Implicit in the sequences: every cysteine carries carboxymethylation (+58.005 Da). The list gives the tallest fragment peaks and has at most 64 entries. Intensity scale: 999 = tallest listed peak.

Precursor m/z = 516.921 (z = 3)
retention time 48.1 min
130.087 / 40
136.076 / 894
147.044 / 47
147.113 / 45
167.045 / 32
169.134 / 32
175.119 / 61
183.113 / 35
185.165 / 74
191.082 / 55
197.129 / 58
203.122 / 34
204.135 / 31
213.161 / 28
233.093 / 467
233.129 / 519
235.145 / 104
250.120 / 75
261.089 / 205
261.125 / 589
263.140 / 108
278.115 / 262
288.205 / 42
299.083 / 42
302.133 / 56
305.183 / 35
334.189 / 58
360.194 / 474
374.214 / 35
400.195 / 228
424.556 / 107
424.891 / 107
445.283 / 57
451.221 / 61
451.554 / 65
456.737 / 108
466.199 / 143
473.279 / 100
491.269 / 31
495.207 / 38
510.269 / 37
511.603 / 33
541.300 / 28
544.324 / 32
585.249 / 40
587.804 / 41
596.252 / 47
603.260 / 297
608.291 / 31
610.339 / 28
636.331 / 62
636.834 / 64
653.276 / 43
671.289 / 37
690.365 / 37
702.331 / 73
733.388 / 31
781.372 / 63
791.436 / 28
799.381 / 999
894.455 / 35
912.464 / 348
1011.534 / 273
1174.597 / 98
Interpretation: YNPYVLPVHCTGK
Estimated confidence: high
Matched intensity: 84% | Bonds covered: 11 of 12 | Observed mass: 1547.741 Da | Order not shown by the fragments: Y1-N2
Fragment assignments:
130.087 / 40 y(1)-NH3
136.076 / 894 immonium Y
147.044 / 47 unassigned
147.113 / 45 y(1)
167.045 / 32 unassigned
169.134 / 32 int. PV-CO
175.119 / 61 unassigned
183.113 / 35 unassigned
185.165 / 74 int. VL-CO
191.082 / 55 unassigned
197.129 / 58 int. PV
203.122 / 34 unassigned
204.135 / 31 y(2)
213.161 / 28 int. VL
233.093 / 467 unassigned
233.129 / 519 int. PY-CO
235.145 / 104 int. YV-CO
250.120 / 75 a(2)
261.089 / 205 b(2)-NH3
261.125 / 589 int. PY
263.140 / 108 int. YV
278.115 / 262 b(2)
288.205 / 42 unassigned
299.083 / 42 int. HC
302.133 / 56 y(5)^2
305.183 / 35 y(3)
334.189 / 58 int. PVH
360.194 / 474 int. PYV
374.214 / 35 unassigned
400.195 / 228 y(7)^2
424.556 / 107 y(11)^3
424.891 / 107 y(11)^3 M+1
445.283 / 57 unassigned
451.221 / 61 unassigned
451.554 / 65 unassigned
456.737 / 108 y(8)^2
466.199 / 143 y(4)
473.279 / 100 int. PYVL
491.269 / 31 unassigned
495.207 / 38 int. PVHC
510.269 / 37 unassigned
511.603 / 33 unassigned
541.300 / 28 unassigned
544.324 / 32 unassigned
585.249 / 40 y(5)-H2O
587.804 / 41 y(10)^2
596.252 / 47 int. PVHCT
603.260 / 297 y(5)
608.291 / 31 unassigned
610.339 / 28 unassigned
636.331 / 62 y(11)^2
636.834 / 64 y(11)^2 M+1
653.276 / 43 int. PVHCTG
671.289 / 37 unassigned
690.365 / 37 unassigned
702.331 / 73 y(6)
733.388 / 31 unassigned
781.372 / 63 y(7)-H2O
791.436 / 28 unassigned
799.381 / 999 y(7)
894.455 / 35 y(8)-H2O
912.464 / 348 y(8)
1011.534 / 273 y(9)
1174.597 / 98 y(10)

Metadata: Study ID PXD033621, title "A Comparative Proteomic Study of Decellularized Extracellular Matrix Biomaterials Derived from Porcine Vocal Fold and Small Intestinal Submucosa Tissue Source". Taxonomy: Sus scrofa. Conditions of this sample: material: vocal fold; treatment: decellularized. The protein sample was treated with trypsin for digestion. The measurements were made on Orbitrap Fusion.